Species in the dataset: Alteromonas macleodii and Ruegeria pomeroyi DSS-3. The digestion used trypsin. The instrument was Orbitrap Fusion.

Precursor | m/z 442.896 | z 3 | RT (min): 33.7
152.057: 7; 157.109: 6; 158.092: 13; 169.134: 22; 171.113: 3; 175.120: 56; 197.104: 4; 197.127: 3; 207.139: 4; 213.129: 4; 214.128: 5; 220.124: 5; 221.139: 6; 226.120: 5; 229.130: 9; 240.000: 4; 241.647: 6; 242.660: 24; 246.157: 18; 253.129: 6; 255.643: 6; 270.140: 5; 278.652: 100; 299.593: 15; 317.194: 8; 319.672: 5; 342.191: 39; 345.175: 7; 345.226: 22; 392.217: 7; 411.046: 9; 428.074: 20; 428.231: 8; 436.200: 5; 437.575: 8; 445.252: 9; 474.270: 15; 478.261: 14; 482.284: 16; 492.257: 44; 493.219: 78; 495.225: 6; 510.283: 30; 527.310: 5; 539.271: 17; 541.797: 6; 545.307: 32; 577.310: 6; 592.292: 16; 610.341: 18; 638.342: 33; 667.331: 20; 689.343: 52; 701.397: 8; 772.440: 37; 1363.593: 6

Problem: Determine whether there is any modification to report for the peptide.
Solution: No, none to report.

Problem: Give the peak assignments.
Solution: y1+ +R at 175.120 | y4+ +ASC at 436.200 | y5+ +G at 493.219 | y6+ +V at 592.292 | y7+ +P at 689.343 | y7++ at 345.175 | b2+ +GR at 214.128 | b3+ +Q at 342.191 | b4++ +P at 220.124 | b5+ +A at 510.283 | b5++ at 255.643 | b6+ +Q at 638.342 | b6++ at 319.672 | y1-H2O+ at 157.109 | y1-NH3+ at 158.092 | b2-NH3+ at 197.104 | a5+ at 482.284 | a6+ at 610.341

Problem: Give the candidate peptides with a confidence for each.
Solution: GRQPAQPVGASCR
Confidence in the match: confident

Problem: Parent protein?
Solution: Transcriptional regulator, putative (SPO1022, Q5LUN1, Ruegeria pomeroyi), residues 400 to 412.